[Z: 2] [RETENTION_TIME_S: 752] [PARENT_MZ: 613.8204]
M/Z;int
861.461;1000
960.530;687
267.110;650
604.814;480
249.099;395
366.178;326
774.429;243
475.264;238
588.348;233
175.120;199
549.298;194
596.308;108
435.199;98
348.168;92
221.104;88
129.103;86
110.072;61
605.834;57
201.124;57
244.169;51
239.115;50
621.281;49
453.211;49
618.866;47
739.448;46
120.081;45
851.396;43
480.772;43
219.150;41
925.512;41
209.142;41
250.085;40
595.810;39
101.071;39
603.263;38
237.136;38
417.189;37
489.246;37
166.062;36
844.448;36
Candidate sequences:
#1 EHVSWIGKDR	very high
Modifications: none
Elemental formula: C54H83N17O16
Precursor mass error: +4.8 ppm
Share of listed intensity explained: 84%
Bond coverage: 7 of 9
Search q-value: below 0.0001
From protein: Heterodisulfide reductase, A subunit (hdrA, Q729E9)
Position in protein: 98-107
Precursor neutral mass: 1225.626 Da
Residues whose order the peaks leave open: G7-D9
Fragment matches:
861.461 y(7)+
960.530 y(8)+
267.110 b(2)+
604.814 precursor-H2O++
249.099 b(2)-H2O+
366.178 b(3)+
774.429 y(6)+
475.264 y(4)+
588.348 y(5)+
175.120 y(1)+
549.298 y(9)++
435.199 b(4)-H2O+
348.168 b(3)-H2O+
110.072 H immonium
239.115 a(2)+
621.281 b(5)-H2O+
453.211 b(4)+
480.772 y(8)++
209.142 internal HV-CO
237.136 internal HV

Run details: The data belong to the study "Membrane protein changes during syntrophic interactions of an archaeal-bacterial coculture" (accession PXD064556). The study covers Nitratidesulfovibrio vulgaris str. Hildenborough and Methanococcus maripaludis S2. Experimental condition: material: whole cells; medium: CCMA medium, anaerobic, 37 °C; time: stationary phase. The protease used was trypsin. The instrument was Orbitrap Exploris 480, and the fragmentation method was HCD.